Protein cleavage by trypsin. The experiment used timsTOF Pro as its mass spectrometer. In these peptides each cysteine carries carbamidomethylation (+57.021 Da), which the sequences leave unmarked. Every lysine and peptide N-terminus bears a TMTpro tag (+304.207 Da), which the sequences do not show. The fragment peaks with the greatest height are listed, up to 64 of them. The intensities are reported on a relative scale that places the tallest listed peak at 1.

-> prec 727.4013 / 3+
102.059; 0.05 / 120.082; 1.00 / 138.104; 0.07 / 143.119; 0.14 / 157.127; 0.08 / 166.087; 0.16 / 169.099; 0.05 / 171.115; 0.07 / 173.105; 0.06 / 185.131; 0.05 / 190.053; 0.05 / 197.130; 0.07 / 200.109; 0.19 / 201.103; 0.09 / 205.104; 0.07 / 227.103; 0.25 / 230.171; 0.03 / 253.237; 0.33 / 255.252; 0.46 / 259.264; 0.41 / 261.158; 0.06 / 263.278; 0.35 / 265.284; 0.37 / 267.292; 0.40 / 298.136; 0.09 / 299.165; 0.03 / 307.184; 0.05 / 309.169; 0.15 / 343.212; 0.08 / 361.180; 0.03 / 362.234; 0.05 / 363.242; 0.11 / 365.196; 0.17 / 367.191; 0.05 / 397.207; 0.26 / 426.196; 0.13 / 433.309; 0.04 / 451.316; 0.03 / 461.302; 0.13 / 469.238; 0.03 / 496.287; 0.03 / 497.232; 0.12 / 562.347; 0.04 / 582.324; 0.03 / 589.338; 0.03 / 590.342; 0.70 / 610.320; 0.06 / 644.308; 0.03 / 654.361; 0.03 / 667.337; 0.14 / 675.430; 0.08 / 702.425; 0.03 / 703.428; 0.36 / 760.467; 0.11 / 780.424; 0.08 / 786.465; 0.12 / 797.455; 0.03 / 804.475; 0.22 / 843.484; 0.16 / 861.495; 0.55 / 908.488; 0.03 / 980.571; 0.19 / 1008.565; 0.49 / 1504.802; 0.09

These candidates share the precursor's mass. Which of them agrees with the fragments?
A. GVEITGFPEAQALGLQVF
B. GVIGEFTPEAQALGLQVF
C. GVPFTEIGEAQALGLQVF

Which one? A, GVEITGFPEAQALGLQVF.

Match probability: 0.99
Ions assigned:
ion	m/z
y1	166.087
b1	362.234
b2	461.302
b3	590.342
b4	703.428
b5	804.475
b6	861.495
b7	1008.565
b12	1504.802
b5-H2O	786.465
b6-H2O	843.484
a2	433.309
a3	562.347
a4	675.430
a7	980.571
PE internal	227.103
PEA internal	298.136
PEAQ internal	426.196
PEAQA internal	497.232
PEAQAL internal	610.320
F immonium	120.082